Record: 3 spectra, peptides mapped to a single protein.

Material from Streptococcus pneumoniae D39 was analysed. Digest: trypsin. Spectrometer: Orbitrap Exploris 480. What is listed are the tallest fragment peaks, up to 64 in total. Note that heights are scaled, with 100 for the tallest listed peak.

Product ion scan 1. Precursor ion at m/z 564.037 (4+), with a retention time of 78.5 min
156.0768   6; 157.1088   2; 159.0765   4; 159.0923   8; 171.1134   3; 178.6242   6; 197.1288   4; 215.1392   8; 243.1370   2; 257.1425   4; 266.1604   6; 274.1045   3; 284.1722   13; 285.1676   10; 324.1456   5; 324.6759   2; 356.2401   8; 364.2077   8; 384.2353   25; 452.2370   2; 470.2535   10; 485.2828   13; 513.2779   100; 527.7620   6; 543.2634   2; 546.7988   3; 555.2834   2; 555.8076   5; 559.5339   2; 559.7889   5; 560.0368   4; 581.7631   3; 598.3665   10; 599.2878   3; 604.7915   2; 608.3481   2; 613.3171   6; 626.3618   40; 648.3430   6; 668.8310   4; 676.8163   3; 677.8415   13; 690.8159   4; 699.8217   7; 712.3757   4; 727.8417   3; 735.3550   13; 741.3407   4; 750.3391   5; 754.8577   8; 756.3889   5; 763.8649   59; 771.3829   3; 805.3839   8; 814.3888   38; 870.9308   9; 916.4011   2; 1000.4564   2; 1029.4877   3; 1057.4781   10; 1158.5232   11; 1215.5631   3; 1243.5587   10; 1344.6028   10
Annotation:
- 159.0765: int(TG)
- 159.0923: W immonium
- 197.1288: int(IT-H2O)
- 215.1392: int(IT)
- 257.1425: b4++
- 266.1604: y2-H2O+
- 274.1045: int(TGD)
- 284.1722: y2+
- 285.1676: b2+
- 324.1456: int(WH)
- 356.2401: a3+
- 364.2077: b6++
- 384.2353: b3+
- 452.2370: y3-H2O+
- 470.2535: y3+
- 485.2828: a4+
- 513.2779: b4+
- 543.2634: y13+++
- 546.7988: y8-H2O++
- 555.8076: y8++
- 559.5339: precursor-H2O++++
- 559.7889: precursor-H2O++++ 13C
- 560.0368: precursor-H2O++++ 13C2
- 598.3665: a5+
- 599.2878: y4+
- 608.3481: b5-H2O+
- 613.3171: y9++
- 626.3618: b5+
- 668.8310: y10-H2O++
- 677.8415: y10++
- 712.3757: y5+
- 735.3550: y11++
- 754.8577: y12-H2O++
- 763.8649: y12++
- 771.3829: b13++
- 805.3839: y13-H2O++
- 814.3888: y13++
- 870.9308: y14++
Possible peptides:
1. RQVEITGDEDRLELEWHK, 99%

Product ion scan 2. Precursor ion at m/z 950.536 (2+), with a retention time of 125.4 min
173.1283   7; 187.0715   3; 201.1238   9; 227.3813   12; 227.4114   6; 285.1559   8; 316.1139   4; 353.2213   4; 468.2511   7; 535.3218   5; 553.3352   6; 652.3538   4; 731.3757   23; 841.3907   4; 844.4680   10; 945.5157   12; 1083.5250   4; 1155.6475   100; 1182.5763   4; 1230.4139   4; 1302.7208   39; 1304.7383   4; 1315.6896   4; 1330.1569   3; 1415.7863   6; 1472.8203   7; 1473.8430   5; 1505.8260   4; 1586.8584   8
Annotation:
- 173.1283: a2+
- 201.1238: b2+
- 285.1559: int(LNG)
- 468.2511: b5-NH3+
- 731.3757: y8+
- 844.4680: y9+
- 945.5157: y10+
- 1155.6475: y12+
- 1302.7208: y13+
- 1415.7863: y14+
- 1472.8203: y15+
- 1586.8584: y16+
Possible peptides:
1. SLLNGLFPLTIGGGIGQSR, 99%

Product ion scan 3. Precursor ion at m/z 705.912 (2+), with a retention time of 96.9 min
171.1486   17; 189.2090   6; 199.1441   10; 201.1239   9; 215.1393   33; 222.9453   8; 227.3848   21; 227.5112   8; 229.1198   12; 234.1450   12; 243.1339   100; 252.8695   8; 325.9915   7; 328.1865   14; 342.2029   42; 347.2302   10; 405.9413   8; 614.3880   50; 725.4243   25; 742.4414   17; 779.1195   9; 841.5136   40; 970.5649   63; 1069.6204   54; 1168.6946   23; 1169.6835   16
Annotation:
- 171.1486: int(VV-CO)
- 199.1441: int(VV)
- 201.1239: int(LS)
- 215.1393: a2+
- 229.1198: int(EV)
- 234.1450: y2+
- 243.1339: b2+
- 328.1865: int(EVV)
- 342.2029: b3+
- 347.2302: y3+
- 614.3880: y6+
- 725.4243: y7-NH3+
- 742.4414: y7+
- 841.5136: y8+
- 970.5649: y9+
- 1069.6204: y10+
- 1168.6946: y11+
Possible peptides:
1. LEVVEVQGPILSK, 99%

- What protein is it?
  Aspartate--ammonia ligase (asnA, Q04IJ8).

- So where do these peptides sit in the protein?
  LEVVEVQGPILSK (27-39), RQVEITGDEDRLELEWHK (263-280), SLLNGLFPLTIGGGIGQSR (281-299).

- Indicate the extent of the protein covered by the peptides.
  Of the 330 residues in the protein, the peptides cover 50, or 15%.